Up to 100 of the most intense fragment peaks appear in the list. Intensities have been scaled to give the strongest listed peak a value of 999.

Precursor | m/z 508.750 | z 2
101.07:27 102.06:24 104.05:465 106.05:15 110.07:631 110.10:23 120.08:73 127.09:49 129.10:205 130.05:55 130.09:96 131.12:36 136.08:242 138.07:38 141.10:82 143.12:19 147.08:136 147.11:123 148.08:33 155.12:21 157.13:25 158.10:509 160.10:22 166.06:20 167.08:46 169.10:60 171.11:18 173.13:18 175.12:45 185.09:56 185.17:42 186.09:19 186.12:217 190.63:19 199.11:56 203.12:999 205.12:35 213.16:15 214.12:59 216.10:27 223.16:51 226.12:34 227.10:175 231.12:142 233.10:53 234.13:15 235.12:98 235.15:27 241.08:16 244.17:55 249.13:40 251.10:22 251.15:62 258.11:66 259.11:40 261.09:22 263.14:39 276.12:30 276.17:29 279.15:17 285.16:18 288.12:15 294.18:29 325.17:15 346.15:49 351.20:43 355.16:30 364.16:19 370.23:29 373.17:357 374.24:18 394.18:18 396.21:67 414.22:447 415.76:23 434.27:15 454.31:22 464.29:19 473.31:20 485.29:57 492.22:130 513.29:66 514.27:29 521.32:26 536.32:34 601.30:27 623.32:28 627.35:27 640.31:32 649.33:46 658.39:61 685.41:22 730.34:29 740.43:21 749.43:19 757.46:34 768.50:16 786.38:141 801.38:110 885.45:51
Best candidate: MVYLHPEQ (confidence 99%)
PTMs: none
Monoisotopic mass: 1015.4797 Da
Share of listed intensity explained: 58%
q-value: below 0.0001
Protein: Mitochondrial 37S ribosomal protein MRPS35 (CAALFM_C205300CA, A0A1D8PHE0)
Residues: 307-314
Organism: Candida albicans
Observed mass: 1015.485 Da
Stretches of unproven order: L4-H5
Fragment ions:
immonium Q 101.07
immonium E 102.06
immonium M 104.05
immonium H 110.07
y1-NH3 130.05
immonium Y 136.08
y1 147.08
int PE-CO 199.11
a2 203.12
int LH-CO 223.16
int PE 227.10
b2 231.12
int HP 235.12
int VY-CO 235.15
int LH 251.15
y2-H2O 258.11
int VY 263.14
y2 276.12
int HPE-H2O 346.15
y3-H2O 355.16
int HPE 364.16
y3 373.17
b3 394.18
int YLH 414.22
y4-H2O 492.22
int VYLH 513.29
y5 623.32
y6 786.38
y7 885.45
Probably mixed in: NVAESYGFK, charge 2, m/z 507.75; its peaks: y1 147.11, b2 214.12, b3 285.16, y2 294.18, y3 351.20, y4 514.27, y5 601.30, y6 730.34, y7 801.38

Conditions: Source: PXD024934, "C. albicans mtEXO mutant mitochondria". Species: Candida albicans. The peptides come from proteins digested with trypsin. Acquisition: HCD on LTQ Orbitrap Elite.